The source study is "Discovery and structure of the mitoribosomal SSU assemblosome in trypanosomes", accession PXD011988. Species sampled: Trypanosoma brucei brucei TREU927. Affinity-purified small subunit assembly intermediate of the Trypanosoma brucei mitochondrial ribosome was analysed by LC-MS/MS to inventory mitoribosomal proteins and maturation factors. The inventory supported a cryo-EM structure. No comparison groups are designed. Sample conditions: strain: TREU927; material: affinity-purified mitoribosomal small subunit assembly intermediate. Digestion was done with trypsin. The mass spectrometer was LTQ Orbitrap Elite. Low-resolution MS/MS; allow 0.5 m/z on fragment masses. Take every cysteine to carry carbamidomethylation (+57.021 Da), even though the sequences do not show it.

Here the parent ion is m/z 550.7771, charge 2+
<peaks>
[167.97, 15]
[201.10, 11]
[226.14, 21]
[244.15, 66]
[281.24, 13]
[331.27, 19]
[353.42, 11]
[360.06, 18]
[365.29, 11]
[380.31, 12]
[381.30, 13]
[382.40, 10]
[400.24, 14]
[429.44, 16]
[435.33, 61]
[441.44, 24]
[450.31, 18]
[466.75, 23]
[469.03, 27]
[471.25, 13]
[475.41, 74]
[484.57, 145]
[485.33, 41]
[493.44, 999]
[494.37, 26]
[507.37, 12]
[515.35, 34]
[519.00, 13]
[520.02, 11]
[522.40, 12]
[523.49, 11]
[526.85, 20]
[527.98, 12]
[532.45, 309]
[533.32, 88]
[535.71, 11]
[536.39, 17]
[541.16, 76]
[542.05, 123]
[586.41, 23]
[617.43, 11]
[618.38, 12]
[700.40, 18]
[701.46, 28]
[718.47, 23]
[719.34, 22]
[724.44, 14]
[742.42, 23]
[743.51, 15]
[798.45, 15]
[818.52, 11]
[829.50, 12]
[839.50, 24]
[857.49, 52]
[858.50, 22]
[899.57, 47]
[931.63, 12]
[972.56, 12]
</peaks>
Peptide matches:
- DQRWPSSPK: confident
Mods: none; Chemical formula: C48H73N15O15; Precursor error: -1.3 ppm; Matched intensity: 49%; Organism: Trypanosoma brucei; Precursor neutral mass: 1099.540 Da; Order taken from the database: Q2-R3, P5-K9
Identified fragments: 226.14 -> b2-18, 484.57 -> y8-18^2, 493.44 -> y8^2, 515.35 -> y5, 542.05 -> parent-18^2, 586.41 -> b4, 701.46 -> y6, 742.42 -> a6